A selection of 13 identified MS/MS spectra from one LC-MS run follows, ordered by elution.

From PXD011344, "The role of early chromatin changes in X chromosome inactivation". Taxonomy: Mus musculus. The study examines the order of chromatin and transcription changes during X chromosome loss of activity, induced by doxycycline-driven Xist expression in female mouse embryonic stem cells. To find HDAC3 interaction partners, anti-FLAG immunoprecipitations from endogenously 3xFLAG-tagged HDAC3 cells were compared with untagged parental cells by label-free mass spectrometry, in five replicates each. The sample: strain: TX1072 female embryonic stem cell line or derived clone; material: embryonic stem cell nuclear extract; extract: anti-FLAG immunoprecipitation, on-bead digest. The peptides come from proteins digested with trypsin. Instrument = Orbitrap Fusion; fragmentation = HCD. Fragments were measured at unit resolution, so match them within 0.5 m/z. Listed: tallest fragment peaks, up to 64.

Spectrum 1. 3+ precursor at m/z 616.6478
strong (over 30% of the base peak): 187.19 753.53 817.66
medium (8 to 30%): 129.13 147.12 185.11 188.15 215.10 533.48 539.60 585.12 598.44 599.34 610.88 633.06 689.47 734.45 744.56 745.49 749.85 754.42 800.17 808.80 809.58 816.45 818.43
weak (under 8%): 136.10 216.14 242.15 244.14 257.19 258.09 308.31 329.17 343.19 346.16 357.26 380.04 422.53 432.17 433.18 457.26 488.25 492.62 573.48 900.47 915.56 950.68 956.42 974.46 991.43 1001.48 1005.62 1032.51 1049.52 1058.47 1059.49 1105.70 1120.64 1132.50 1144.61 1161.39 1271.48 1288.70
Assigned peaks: [(147.12, "y1 +K"), (346.16, "y3 +KA"), (633.06, "y11++"), (689.47, "y12++ +L"), (753.53, "y13++ +Q"), (817.66, "y14++ +Q"), (215.10, "b2 +TL"), (343.19, "b3 +Q"), (129.13, "y1-H2O"), (329.17, "y3-NH3"), (599.34, "b10-H2O++"), (187.19, "a2"), (808.80, "y14-H2O++ or y14-NH3++"), (610.88, "parent-H2O+++")]
Sequence: TLQQLRQDCEEASKAK
Est. probability: 99%
Modifications: none | Molecular formula: C75H130N24O28S | Precursor mass error: +0.5 ppm | Cleavages seen: 6 of 15 | Source protein: Cingulin (Cgn, P59242)

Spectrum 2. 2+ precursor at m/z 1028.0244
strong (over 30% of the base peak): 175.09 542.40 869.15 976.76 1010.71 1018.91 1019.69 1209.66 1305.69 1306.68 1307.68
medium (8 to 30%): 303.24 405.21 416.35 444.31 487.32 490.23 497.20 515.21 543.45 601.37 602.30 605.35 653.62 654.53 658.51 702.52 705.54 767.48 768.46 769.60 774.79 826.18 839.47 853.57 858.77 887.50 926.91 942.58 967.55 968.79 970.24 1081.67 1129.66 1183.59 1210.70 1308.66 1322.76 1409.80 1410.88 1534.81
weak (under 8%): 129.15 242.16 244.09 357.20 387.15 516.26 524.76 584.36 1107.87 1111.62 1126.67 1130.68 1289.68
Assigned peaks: [(303.24, "y2 +KR"), (416.35, "y3 +L"), (487.32, "y4 +A"), (601.37, "y5 +N"), (702.52, "y6 +T"), (839.47, "y7 +H"), (967.55, "y8 +Q"), (1081.67, "y9 +N"), (1209.66, "y10 +Q"), (605.35, "y10++"), (1322.76, "y11 +L"), (1409.80, "y12 +S"), (705.54, "y12++"), (826.18, "y14++ +LQ"), (926.91, "y16++ +SD"), (405.21, "b4"), (584.36, "y5-NH3"), (1305.69, "y11-NH3"), (387.15, "b4-H2O"), (490.23, "a5"), (175.09, "y1 or a2"), (1018.91, "parent-H2O++"), (1210.70, "y10 iso1"), (1410.88, "y12 iso1")]
Sequence: AMSDLQSLQNQHTNALKR
Est. probability: 99%
Modifications: none | Molecular formula: C84H143N29O29S | Precursor mass error: +0.7 ppm | Cleavages seen: 13 of 17 | Source protein: Disks large homolog 5 (Dlg5, E9Q9R9)

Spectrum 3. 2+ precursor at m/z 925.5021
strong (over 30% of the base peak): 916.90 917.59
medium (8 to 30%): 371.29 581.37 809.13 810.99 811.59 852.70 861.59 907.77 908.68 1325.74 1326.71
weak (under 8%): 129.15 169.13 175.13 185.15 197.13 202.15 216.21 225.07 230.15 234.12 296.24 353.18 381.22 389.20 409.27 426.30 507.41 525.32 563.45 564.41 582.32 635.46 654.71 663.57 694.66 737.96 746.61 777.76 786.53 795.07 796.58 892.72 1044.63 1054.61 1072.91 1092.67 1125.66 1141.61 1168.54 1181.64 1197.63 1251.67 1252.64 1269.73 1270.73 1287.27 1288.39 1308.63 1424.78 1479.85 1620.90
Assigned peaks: [(234.12, "y2 +SK"), (371.29, "y3 +H"), (581.37, "y5 +PL"), (796.58, "y7 +SQ"), (1325.74, "y11"), (663.57, "y11++"), (1424.78, "y12 +V"), (1620.90, "y14 +PV"), (810.99, "y14++"), (861.59, "y15++ +T"), (230.15, "b2 +QT"), (426.30, "b4 +PV"), (525.32, "b5 +V"), (1054.61, "b9"), (1141.61, "b10 +S"), (1269.73, "b11 +Q"), (1479.85, "b13 +PL"), (809.13, "b14++ +H"), (129.15, "y1-H2O"), (216.21, "y2-H2O"), (353.18, "y3-H2O"), (563.45, "y5-H2O"), (1308.63, "y11-NH3"), (409.27, "b4-NH3"), (507.41, "b5-H2O"), (1251.67, "b11-H2O"), (1252.64, "b11-NH3"), (202.15, "a2"), (852.70, "b15++ or y15-H2O++"), (916.90, "parent-H2O++"), (582.32, "y5 iso1"), (1270.73, "b11 iso1"), (1326.71, "y11 iso1")]
Sequence: QTPVVPFRESQPLHSK
Est. probability: 99%
Modifications: none | Molecular formula: C83H132N24O24 | Precursor mass error: +2.7 ppm | Cleavages seen: 9 of 15 | Source protein: Signal-induced proliferation-associated 1-like protein 3 (Sipa1l3, G3X9J0)

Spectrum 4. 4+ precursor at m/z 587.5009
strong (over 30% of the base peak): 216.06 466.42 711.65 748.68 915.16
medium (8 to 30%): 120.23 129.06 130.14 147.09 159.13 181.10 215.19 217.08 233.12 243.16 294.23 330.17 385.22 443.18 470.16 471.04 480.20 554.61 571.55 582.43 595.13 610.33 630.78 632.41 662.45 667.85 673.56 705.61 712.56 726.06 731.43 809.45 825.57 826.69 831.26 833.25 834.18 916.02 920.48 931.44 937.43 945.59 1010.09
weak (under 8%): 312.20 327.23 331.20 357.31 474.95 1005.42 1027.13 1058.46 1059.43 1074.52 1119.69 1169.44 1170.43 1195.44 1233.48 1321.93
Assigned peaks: [(147.09, "y1 +K"), (294.23, "y2 +F"), (480.20, "y3 +W"), (809.45, "y6 +AEE"), (937.43, "y7 +Q"), (1074.52, "y8 +H"), (825.57, "y13++"), (945.59, "y15++ +CH"), (630.78, "y15+++"), (1010.09, "y16++ +E"), (711.65, "y17+++ +L"), (216.06, "b2 +SQ"), (571.55, "b10++"), (471.04, "b12+++ +MH"), (129.06, "y1-H2O"), (920.48, "y7-NH3"), (312.20, "b3-NH3"), (120.23, "Imm-F"), (159.13, "Imm-W")]
Sequence: SQLECHSDQNMHQAEEWFK
Est. probability: 99%
Modifications: none | Molecular formula: C99H143N29O34S2 | Precursor mass error: -2.1 ppm | Cleavages seen: 11 of 18 | Source protein: Neurofilament medium polypeptide (Nefm, P08553)

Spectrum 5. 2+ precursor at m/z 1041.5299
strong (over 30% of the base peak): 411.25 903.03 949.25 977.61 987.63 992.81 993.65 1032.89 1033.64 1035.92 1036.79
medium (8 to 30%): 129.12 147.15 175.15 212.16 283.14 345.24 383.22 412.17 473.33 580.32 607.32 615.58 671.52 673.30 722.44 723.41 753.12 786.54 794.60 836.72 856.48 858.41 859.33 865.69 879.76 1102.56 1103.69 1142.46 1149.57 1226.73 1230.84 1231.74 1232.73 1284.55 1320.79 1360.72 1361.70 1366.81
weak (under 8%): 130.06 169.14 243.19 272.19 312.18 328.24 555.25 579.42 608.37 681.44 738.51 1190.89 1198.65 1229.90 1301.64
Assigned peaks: [(175.15, "y1 +R"), (345.24, "y3 +GL"), (473.33, "y4 +Q"), (673.30, "y6 +TV"), (786.54, "y7 +L"), (987.63, "y10 +SGG"), (1102.56, "y11 +D"), (1231.74, "y12 +E"), (1360.72, "y13 +E"), (738.51, "y14++ +D"), (836.72, "y16++ +PV"), (949.25, "y19++ +GPA"), (977.61, "y20++ +G"), (243.19, "b3 +KGG"), (411.25, "b5 +PA"), (607.32, "b7 +PV"), (722.44, "b8 +D"), (328.24, "y3-NH3"), (555.25, "y5-NH3"), (169.14, "b2-NH3"), (312.18, "a4"), (383.22, "a5"), (579.42, "a7"), (1032.89, "parent-H2O++"), (608.37, "b7 iso1"), (723.41, "b8 iso1"), (1103.69, "y11 iso1"), (1232.73, "y12 iso1"), (1361.70, "y13 iso1")]
Sequence: KGGPAPVDEEDSGGLTVQGLR
Est. probability: 99%
Modifications: none | Molecular formula: C87H144N26O33 | Precursor mass error: +3.0 ppm | Cleavages seen: 14 of 20 | Source protein: E3 ubiquitin-protein ligase ZNF598 (Znf598, Q80YR4)

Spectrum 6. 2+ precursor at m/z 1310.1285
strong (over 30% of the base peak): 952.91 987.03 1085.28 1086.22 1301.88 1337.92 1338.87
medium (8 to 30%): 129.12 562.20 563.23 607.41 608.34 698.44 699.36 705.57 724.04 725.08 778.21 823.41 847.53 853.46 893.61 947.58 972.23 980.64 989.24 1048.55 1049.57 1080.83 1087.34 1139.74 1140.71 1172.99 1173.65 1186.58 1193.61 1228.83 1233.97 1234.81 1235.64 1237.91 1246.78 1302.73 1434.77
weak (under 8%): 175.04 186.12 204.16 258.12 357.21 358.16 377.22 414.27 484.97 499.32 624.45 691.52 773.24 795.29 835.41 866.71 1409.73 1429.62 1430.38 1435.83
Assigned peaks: [(377.22, "y3 +TEK"), (562.20, "y5 +GK"), (853.46, "y7 +YQ"), (1186.58, "y10 +GFE"), (893.61, "y16++"), (1048.55, "b9"), (129.12, "y1-H2O"), (258.12, "y2-H2O"), (835.41, "y7-H2O"), (414.27, "b4-H2O"), (1049.57, "b9 iso1")]
Sequence: FGVQMDRVDQSAVGFEYQGKTEK
Est. probability: 90%
Modifications: none | Molecular formula: C114H175N31O38S | Precursor mass error: -0.4 ppm | Cleavages seen: 6 of 22 | Source protein: Src substrate cortactin (Cttn, Q60598)

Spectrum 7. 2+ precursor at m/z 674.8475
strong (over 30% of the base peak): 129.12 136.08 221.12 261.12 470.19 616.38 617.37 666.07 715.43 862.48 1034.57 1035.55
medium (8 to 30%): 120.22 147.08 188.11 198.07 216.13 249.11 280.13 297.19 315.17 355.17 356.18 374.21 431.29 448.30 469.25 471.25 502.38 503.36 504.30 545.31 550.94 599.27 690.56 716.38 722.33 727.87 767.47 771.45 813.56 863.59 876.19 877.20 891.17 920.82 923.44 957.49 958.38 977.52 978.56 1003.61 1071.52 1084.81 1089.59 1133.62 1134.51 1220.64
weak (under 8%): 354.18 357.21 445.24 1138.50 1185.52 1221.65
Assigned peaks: [(147.08, "y1 +K"), (261.12, "y2 +N"), (374.21, "y3 +L"), (445.24, "y4 +A"), (502.38, "y5 +G"), (616.38, "y6 +N"), (715.43, "y7 +V"), (862.48, "y8 +F"), (977.52, "y9 +D"), (1034.57, "y10 +G"), (1133.62, "y11 +V"), (1220.64, "y12 +S"), (216.13, "b2 +QS"), (315.17, "b3 +V"), (129.12, "y1-H2O"), (198.07, "b2-H2O"), (297.19, "b3-H2O"), (354.18, "b4-H2O"), (355.17, "b4-NH3"), (469.25, "b5-H2O"), (470.19, "b5-NH3"), (957.49, "b10-H2O"), (1071.52, "b11-NH3"), (1185.52, "b12-NH3"), (188.11, "a2"), (666.07, "parent-H2O++"), (120.22, "Imm-F"), (471.25, "b5-NH3 iso1"), (503.36, "y5 iso1"), (617.37, "y6 iso1"), (863.59, "y8 iso1"), (958.38, "b10-H2O iso1"), (978.56, "y9 iso1"), (1035.55, "y10 iso1"), (1134.51, "y11 iso1"), (1221.65, "y12 iso1")]
Sequence: QSVGDFVNGALNK
Est. probability: 99%
Modifications: none | Molecular formula: C58H93N17O20 | Precursor mass error: +1.6 ppm | Cleavages seen: 12 of 12 | Source protein: Rho GTPase-activating protein 11A (Arhgap11a, Q80Y19)

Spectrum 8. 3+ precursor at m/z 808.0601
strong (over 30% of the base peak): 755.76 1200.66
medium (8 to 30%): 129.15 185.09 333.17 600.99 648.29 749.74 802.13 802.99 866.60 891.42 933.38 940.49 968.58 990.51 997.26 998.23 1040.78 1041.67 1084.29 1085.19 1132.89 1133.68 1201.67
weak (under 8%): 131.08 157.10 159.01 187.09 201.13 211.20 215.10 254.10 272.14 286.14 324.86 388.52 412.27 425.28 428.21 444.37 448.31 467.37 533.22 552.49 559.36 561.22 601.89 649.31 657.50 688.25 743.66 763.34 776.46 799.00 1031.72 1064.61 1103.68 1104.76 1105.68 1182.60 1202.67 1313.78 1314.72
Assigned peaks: [(333.17, "y3 +GEK"), (448.31, "y4 +D"), (561.22, "y5 +L"), (648.29, "y6 +S"), (776.46, "y7 +K"), (891.42, "y8 +D"), (990.51, "y9 +V"), (1103.68, "y10 +L"), (552.49, "y10++"), (1200.66, "y11 +P"), (600.99, "y11++"), (1313.78, "y12 +L"), (657.50, "y12++"), (866.60, "y16++"), (968.58, "y18++ +GF"), (997.26, "y19++ +G"), (1040.78, "y20++ +S"), (1084.29, "y21++ +S"), (1132.89, "y22++ +P"), (755.76, "y22+++"), (159.01, "b2 +GT"), (1182.60, "y11-H2O"), (412.27, "b5-H2O"), (131.08, "a2"), (802.13, "parent-H2O+++"), (649.31, "y6 iso1"), (1201.67, "y11 iso1"), (1314.72, "y12 iso1")]
Sequence: GTPSSGGFDDSTLPLVDKSLDGEK
Est. probability: 99%
Modifications: none | Molecular formula: C103H164N26O41 | Precursor mass error: +1.5 ppm | Cleavages seen: 16 of 23 | Source protein: Splicing regulator ARVCF (Arvcf, P98203)

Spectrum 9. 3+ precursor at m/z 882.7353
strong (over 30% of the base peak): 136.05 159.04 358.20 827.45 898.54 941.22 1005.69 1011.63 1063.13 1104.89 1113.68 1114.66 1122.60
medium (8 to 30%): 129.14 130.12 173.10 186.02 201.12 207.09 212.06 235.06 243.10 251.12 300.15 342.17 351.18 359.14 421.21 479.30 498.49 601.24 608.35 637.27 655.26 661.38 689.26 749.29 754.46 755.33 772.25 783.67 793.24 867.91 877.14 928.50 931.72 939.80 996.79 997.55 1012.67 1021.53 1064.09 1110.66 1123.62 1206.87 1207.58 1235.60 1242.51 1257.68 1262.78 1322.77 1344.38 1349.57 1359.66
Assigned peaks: [(351.18, "y3 +FGK"), (479.30, "y4 +K"), (608.35, "y5 +E"), (1021.53, "y9"), (1122.60, "y10 +T"), (1235.60, "y11 +L"), (1322.77, "y12 +S"), (754.46, "y14++ +AN"), (941.22, "y17++ +EED"), (1005.69, "y18++ +E"), (1063.13, "y19++ +D"), (1113.68, "y20++ +T"), (1206.87, "y21++ +W"), (235.06, "b2 +YA"), (421.21, "b3 +W"), (637.27, "b5 +TD"), (129.14, "y1-H2O"), (207.09, "a2"), (136.05, "Imm-Y"), (159.04, "Imm-W"), (1123.62, "y10 iso1")]
Sequence: YAWTDEEEDANSLTADNLEKFGK
Est. probability: 99%
Modifications: none | Molecular formula: C115H168N28O44 | Precursor mass error: +2.7 ppm | Cleavages seen: 13 of 22 | Source protein: Centrosomal protein of 131 kDa (Cep131, Q62036)

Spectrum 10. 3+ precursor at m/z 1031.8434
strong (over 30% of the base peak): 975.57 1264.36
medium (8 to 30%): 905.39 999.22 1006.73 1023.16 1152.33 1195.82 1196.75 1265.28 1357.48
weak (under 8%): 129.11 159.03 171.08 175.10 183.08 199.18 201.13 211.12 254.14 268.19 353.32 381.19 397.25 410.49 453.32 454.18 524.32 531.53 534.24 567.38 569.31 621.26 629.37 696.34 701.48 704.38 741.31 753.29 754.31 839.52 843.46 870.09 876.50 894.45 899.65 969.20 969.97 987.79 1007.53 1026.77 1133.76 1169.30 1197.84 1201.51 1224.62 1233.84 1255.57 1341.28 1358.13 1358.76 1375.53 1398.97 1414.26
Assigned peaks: [(175.10, "y1 +R"), (211.12, "y3++ +MD"), (701.48, "y12++"), (894.45, "y16++"), (1152.33, "y21++"), (1195.82, "y22++ +S"), (1264.36, "y23++ +H"), (1357.48, "y24++ +W"), (905.39, "y24+++"), (999.22, "y27+++ +APL"), (171.08, "b2 +VA"), (268.19, "b3 +P"), (381.19, "b4 +L"), (567.38, "b5 +W"), (704.38, "b6 +H"), (975.57, "b18++"), (1023.16, "b19-H2O++"), (159.03, "Imm-W")]
Sequence: VAPLWHSSSEVLSLADRTLETEGHGMDR
Est. probability: 90%
Modifications: none | Molecular formula: C132H209N39O45S | Precursor mass error: +3.2 ppm | Cleavages seen: 12 of 27 | Source protein: Signal-induced proliferation-associated 1-like protein 1 (Sipa1l1, Q8C0T5)

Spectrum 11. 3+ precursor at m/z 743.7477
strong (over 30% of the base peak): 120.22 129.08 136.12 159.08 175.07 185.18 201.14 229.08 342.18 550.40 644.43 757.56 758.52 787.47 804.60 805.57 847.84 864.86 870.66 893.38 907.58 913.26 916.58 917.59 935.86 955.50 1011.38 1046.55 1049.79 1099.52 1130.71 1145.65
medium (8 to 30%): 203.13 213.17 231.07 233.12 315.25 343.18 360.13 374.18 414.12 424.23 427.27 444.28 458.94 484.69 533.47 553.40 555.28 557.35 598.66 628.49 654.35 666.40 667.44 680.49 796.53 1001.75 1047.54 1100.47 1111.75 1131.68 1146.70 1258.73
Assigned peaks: [(175.07, "y1 +R"), (444.28, "y4 +GVL"), (644.43, "y6 +SL"), (757.56, "y7 +L"), (870.66, "y8 +L"), (1130.71, "y10 +PY"), (1049.79, "y19++"), (229.08, "b2 +MP"), (654.35, "b6"), (1099.52, "b10"), (550.40, "b10++"), (598.66, "b11++ +P"), (680.49, "b12++ +Y"), (893.38, "b16++"), (427.27, "y4-NH3"), (201.14, "a2"), (557.35, "y5 or b5"), (120.22, "Imm-F"), (136.12, "Imm-Y"), (758.52, "y7 iso1"), (1100.47, "b10 iso1"), (1131.68, "y10 iso1")]
Sequence: MPGDRPALFNPYLLSLGVLR
Est. probability: 99%
Modifications: none | Molecular formula: C103H165N27O26S | Precursor mass error: +3.3 ppm | Cleavages seen: 10 of 19 | Source protein: TRIO and F-actin-binding protein (Triobp, Q99KW3)

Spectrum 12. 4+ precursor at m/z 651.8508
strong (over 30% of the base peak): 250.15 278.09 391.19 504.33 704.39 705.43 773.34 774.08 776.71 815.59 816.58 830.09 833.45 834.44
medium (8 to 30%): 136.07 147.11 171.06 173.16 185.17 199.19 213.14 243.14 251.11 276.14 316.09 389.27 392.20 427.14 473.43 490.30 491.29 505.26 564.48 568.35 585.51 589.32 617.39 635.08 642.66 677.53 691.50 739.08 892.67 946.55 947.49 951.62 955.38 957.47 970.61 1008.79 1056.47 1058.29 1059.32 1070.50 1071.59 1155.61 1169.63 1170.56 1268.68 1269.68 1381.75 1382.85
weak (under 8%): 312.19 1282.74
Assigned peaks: [(147.11, "y1 +K"), (276.14, "y2 +E"), (389.27, "y3 +L"), (504.33, "y4 +D"), (617.39, "y5 +L"), (946.55, "y8 +LES"), (1008.79, "y17++"), (1058.29, "y18++ +V"), (776.71, "y20+++ +IV"), (278.09, "b2 +NY"), (391.19, "b3 +I"), (490.30, "b4 +V"), (589.32, "b5 +V"), (773.34, "b13++"), (830.09, "b14++ +L"), (250.15, "a2"), (704.39, "y6 or b6"), (833.45, "y7 or b7"), (136.07, "Imm-Y"), (392.20, "b3 iso1"), (491.29, "b4 iso1"), (505.26, "y4 iso1")]
Sequence: NYIVVDEKRAVEELLESLDLEK
Est. probability: 99%
Modifications: none | Molecular formula: C115H190N28O40 | Precursor mass error: +1.8 ppm | Cleavages seen: 11 of 21 | Source protein: Unconventional myosin-XVIIIa (Myo18a, Q9JMH9)

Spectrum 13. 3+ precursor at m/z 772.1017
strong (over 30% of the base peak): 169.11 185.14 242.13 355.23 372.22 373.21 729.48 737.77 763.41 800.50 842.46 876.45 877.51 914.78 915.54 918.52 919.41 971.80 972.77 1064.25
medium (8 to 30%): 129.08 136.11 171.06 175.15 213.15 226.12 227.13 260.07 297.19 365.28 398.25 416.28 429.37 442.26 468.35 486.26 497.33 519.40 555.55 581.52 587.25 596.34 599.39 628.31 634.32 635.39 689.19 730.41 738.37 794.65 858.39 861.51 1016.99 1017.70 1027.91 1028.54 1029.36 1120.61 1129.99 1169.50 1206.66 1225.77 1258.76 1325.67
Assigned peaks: [(175.15, "y1 +R"), (416.28, "y3 +QI"), (634.32, "y5 +SM"), (763.41, "y6 +E"), (876.45, "y7 +L"), (1120.61, "y9 +ML"), (689.19, "y11++ +EK"), (737.77, "y12++ +P"), (794.65, "y13++ +L"), (914.78, "y15++ +LQ"), (971.80, "y16++ +L"), (1027.91, "y17++ +L"), (260.07, "b3 +TSA"), (486.26, "b5 +LL"), (599.39, "b6 +L"), (1325.67, "b12"), (398.25, "y3-H2O"), (171.06, "b2-H2O"), (242.13, "b3-H2O"), (355.23, "b4-H2O"), (468.35, "b5-H2O"), (858.39, "y14++ or y7-H2O"), (877.51, "y7 iso1")]
Sequence: TSALLLQLPEKMLLESMQIR
Est. probability: 99%
Modifications: none | Molecular formula: C102H180N26O30S2 | Precursor mass error: +1.4 ppm | Cleavages seen: 14 of 19 | Source protein: Unconventional myosin-XIX (Myo19, Q5SV80)